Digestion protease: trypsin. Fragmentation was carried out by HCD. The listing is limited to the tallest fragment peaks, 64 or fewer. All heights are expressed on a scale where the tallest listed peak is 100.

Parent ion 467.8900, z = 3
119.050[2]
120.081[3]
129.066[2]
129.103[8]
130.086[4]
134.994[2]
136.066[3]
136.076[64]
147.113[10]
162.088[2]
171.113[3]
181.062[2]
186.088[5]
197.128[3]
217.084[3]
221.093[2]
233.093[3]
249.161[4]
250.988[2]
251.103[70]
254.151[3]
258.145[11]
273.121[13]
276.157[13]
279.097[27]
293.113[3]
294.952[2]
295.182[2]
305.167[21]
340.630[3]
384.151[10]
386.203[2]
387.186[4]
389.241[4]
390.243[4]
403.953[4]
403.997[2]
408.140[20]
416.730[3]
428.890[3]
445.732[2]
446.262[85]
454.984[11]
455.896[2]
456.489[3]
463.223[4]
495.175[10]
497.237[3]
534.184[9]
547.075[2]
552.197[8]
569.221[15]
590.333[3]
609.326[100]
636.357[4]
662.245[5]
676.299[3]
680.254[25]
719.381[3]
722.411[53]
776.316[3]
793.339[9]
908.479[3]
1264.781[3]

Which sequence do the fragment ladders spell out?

A precursor at m/z 467.8900 with charge 3+ means a neutral mass of 1400.648 Da.

y series, read from the C-terminus, beginning at water plus a proton (19.018):
y1 147.113: +128.095 = K
y2 276.157: +129.044 = E
y3 389.241: +113.084 = L/I
y4 446.262: +57.021 = G
y5 609.326: +163.064 = Y
y6 722.411: +113.085 = L/I
Delta mass, final y ion to intact peptide (MH+): 679.24 = unidentified residues

b-ion series, N-terminus onward, starting at 1.007 (a proton):
b2 279.097: +278.090 = tentatively D + Y, or F + M, or M + M(+15.99), order unknown
b3 408.140: +129.043 = E
b4 495.175: +87.035 = S
b5 552.197: +57.022 = G
b6 680.254: +128.057 = Q
b7 793.339: +113.085 = L/I

Putting the steps together: (278.090 Da)ESGQLYGLEK. This is not a full sequence. Leu and Ile weigh the same, so both are written L.

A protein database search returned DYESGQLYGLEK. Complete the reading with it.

278.090 Da is DY, whose residues add up to 278.090.
Whole peptide: calculated 1400.646 Da, measured 1400.648.

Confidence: confident, 99%
Peak identities: 609.326 y5; 446.262 y4; 251.103 a2; 136.076 imm. Y; 722.411 y6; 279.097 b2; 680.254 b6; 305.167 y5^2; 408.140 b3; 273.121 int(SGQ); 276.157 y2; 258.145 y2-18; 147.113 y1; 495.175 b4; 793.339 b7; 534.184 b5-18; 552.197 b5; 129.103 y1-18; 662.245 b6-18; 186.088 int(GQ); 463.223 int(YGLE); 130.086 y1-17; 389.241 y3; 776.316 b7-17; 293.113 int(YE); 416.730 y7-18^2; 171.113 int(GL); 217.084 int(ES); 221.093 int(YG); 445.732 y8-17^2; 386.203 int(SGQL)